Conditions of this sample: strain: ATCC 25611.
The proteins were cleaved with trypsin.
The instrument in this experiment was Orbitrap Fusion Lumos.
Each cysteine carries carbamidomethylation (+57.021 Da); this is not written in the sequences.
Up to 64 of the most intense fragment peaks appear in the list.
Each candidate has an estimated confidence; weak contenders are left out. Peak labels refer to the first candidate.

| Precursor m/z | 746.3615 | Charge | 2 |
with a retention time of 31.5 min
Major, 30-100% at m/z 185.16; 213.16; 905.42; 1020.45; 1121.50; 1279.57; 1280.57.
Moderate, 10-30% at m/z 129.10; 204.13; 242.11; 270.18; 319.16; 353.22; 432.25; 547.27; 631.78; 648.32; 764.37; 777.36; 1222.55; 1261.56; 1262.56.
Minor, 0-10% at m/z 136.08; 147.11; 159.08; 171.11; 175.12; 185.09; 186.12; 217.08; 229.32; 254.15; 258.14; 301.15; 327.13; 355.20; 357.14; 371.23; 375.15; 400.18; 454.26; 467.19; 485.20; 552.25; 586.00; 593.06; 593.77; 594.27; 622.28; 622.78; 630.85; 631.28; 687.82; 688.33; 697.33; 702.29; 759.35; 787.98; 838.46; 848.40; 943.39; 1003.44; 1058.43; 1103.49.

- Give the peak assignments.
  147.11 = y_1; 204.13 = y_2; 319.16 = y_3; 432.25 = y_4; 547.27 = y_5; 648.32 = y_6; 777.36 = y_7; 848.40 = y_8; 905.42 = y_9; 1020.45 = y_10; 1121.50 = y_11; 1222.55 = y_12; 1279.57 = y_13; 213.16 = b_2; 270.18 = b_3; 371.23 = b_4; 129.10 = y_1-H2O; 186.12 = y_2-H2O; 301.15 = y_3-H2O; 759.35 = y_7-H2O; 1103.49 = y_11-H2O; 552.25 = y_11-H2O++; 1261.56 = y_13-H2O; 631.28 = y_13-H2O++; 687.82 = y_14-H2O++; 353.22 = b_4-H2O; 454.26 = b_5-H2O; 185.16 = a_2; 159.08 = internal-GT; 171.11 = internal-LG; 217.08 = internal-TD; 375.15 = internal-GTTD; 688.33 = y_14-H2O++ iso1; 1262.56 = y_13-H2O iso1; 1280.57 = y_13 iso1

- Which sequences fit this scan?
  VLGTTDGAQ[Deamidated]TDLDGK (99%)

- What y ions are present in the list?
  y1, y2, y3, y4, y5, y6, y7, y8, y9, y10, y11, y12 and y13.

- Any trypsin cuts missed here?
  No missed cleavages.

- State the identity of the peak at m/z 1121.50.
  m/z 1121.50, ion y_11, the last 11 residues (TDGAQTDLDGK), charge 1+.